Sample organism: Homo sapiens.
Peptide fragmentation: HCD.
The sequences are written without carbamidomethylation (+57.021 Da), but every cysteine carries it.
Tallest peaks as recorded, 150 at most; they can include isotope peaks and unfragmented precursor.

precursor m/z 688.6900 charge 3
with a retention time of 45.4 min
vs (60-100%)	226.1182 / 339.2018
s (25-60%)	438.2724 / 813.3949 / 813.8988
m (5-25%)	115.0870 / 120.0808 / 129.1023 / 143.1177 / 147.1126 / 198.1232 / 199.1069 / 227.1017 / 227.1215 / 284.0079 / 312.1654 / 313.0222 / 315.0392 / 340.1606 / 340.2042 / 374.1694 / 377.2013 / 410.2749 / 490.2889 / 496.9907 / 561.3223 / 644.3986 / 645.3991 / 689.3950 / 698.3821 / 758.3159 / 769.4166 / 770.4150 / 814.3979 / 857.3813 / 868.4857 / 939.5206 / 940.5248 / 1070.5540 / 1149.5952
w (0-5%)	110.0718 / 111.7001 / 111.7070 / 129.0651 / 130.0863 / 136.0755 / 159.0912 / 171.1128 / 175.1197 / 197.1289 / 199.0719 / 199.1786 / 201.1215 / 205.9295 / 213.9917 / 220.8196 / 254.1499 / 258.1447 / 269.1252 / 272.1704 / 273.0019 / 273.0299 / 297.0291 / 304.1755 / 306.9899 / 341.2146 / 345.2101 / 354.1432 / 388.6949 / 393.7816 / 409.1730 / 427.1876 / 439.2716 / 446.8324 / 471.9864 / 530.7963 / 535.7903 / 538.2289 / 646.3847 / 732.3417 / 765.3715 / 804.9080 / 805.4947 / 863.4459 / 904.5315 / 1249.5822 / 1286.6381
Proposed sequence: PQLVPGGGASEMAVAHALTEK picked at isotope +1, fairly confident
Modified residues: none
Explained intensity: 66%
Protein: T-complex protein 1 subunit gamma (CCT3, P49368)
Protein positions: 405-425
Residues whose order the peaks leave open: P1-Q2, P5-A9, S10-E11, T19-E20
Assignments: 226.1182 b2, 339.2018 b3, 813.3949 y17(2+), 813.8988 y17(2+) M+1, 438.2724 b4, 939.5206 y9, 769.4166 y7, 698.3821 y6, 410.2749 a4, 129.1023 y1-18, 868.4857 y8, 340.1606 int(PGGGA), 1070.5540 y10, 377.2013 y3, 940.5248 y9 M+1, 561.3223 y5, 147.1126 y1, 198.1232 a2, 340.2042 b3 M+1, 814.3979 y17(2+) M+2, 227.1215 b2 M+1, 143.1177 int(AV-28), 490.2889 y4, 770.4150 y7 M+1, 130.0863 y1-17, 341.2146 int(QLV), 269.1252 int(PGGG), 258.1447 y2-18, 1286.6381 y12, 254.1499 int(VPG), 535.7903 y10(2+), 171.1128 int(AV), 197.1289 int(VP), 439.2716 b4 M+1, 110.0718 imm(H), 129.0651 int(GA)